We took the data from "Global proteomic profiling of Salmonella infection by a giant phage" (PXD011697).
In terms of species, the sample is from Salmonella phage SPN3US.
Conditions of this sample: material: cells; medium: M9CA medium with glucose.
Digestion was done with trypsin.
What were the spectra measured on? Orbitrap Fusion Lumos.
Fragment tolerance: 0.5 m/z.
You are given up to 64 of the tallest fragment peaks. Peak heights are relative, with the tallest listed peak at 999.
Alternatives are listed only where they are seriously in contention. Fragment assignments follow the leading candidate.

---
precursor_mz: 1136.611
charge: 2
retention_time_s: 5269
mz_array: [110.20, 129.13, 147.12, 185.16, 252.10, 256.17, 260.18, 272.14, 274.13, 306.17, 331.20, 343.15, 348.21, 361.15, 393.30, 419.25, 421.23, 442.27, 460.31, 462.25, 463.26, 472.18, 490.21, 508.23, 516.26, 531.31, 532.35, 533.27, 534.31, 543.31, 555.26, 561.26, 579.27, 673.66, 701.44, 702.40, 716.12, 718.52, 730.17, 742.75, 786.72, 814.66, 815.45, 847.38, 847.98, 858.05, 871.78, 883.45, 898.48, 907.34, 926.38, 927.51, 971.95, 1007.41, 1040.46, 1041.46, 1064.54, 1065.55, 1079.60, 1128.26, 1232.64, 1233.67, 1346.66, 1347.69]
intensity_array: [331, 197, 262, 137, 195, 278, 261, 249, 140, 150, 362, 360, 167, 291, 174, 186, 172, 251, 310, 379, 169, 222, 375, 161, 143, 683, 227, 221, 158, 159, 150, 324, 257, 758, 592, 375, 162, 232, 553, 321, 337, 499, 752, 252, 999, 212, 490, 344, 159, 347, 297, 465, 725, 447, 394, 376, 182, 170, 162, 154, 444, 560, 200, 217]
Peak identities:
147.12 y1 +K
260.18 y2 +L
331.20 y3 +A
460.31 y4 +E
531.31 y5 +A
701.44 y7 +GI
927.51 y9 +LI
1064.54 y10 +H
1232.64 y12 +PA
1346.66 y13 +N
742.75 y14(2+) +H
847.98 y16(2+) +PL
883.45 y17(2+) +A
274.13 b3 +DSA
361.15 b4 +S
508.23 b5 +F
579.27 b6 +A
926.38 b9 +PLH
1040.46 b10 +N
129.13 y1-H2O
442.27 y4-H2O
185.16 b2-H2O
256.17 b3-H2O
343.15 b4-H2O
490.21 b5-H2O
561.26 b6-H2O
110.20 imm(H)
532.35 y5 iso1
Sequence: DSASFAPLHNPAHLIGIAEALK (almost certain, 99%)
Modified residues: none | Molecular formula: C103H162N28O30 | Calculated mass: 2271.2012 Da | Backbone bonds with an ion: 15 of 21 | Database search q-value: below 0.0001 | Stretches of unproven order: D1-A3, P7-L8, P11-A12, G16-I17